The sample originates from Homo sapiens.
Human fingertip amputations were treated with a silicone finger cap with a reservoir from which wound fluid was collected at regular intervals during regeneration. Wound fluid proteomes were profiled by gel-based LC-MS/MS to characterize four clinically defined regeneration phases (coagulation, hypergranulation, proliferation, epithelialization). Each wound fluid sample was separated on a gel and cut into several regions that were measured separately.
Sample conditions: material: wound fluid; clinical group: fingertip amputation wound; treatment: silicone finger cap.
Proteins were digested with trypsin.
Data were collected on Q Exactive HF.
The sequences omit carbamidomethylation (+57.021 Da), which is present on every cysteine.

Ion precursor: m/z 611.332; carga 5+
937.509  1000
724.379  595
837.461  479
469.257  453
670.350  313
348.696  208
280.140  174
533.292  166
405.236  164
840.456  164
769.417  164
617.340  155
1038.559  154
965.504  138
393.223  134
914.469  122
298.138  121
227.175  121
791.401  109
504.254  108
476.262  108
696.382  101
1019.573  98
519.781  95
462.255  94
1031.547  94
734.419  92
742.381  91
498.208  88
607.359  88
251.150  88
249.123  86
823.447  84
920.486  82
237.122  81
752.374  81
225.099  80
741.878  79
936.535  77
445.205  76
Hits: unidentified
Measured neutral mass: 3051.624 Da